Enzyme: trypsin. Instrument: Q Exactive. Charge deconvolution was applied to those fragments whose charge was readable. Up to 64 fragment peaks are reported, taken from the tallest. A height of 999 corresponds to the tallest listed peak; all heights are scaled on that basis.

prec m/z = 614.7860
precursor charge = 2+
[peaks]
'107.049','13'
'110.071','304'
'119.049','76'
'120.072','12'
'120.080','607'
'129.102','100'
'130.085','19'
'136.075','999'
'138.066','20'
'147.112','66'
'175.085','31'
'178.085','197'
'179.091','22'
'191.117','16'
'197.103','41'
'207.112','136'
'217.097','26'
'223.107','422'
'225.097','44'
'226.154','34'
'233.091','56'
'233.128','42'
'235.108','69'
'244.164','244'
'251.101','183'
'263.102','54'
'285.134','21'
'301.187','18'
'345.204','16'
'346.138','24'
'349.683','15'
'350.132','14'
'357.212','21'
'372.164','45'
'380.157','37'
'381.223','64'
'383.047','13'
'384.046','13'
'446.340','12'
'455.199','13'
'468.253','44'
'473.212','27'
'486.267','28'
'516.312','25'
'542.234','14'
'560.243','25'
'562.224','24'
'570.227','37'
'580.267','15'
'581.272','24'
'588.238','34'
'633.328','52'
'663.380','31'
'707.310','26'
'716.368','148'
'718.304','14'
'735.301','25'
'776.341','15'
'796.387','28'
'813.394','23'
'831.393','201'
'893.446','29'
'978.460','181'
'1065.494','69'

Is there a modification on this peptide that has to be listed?
No reportable modification.

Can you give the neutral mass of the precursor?
With 1.00728 as the proton mass, (m/z − 1.00728) × 2 = 1227.557 Da.

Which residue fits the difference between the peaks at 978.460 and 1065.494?
gap=87.034; residue=serine (S); residue mass=87.032

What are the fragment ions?
147.11: y1 +K, 244.16: y2 +P, 381.22: y3 +H, 468.25: y4 +S, 716.37: y6 +TF, 831.39: y7 +D, 978.46: y8 +F, 1065.49: y9 +S, 251.10: b2 +YS, 129.10: y1-H2O, 130.09: y1-NH3, 226.15: y2-H2O, 349.68: y6-H2O^2, 233.09: b2-H2O, 380.16: b3-H2O, 223.11: a2, 197.10: SH-CO internal, 207.11: SF-CO internal, 217.10: SF-H2O internal, 225.10: SH internal, 235.11: SF internal, 263.10: FD internal, 350.13: SFD internal, 372.16: FSH internal, 473.21: TFSH internal, 110.07: imm. H, 120.08: imm. F, 136.08: imm. Y

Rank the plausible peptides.
YSFDTFSHPK
Match probability: 99%

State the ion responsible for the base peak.
m/z 136.075 represents imm. Y, namely the immonium ion of tyrosine.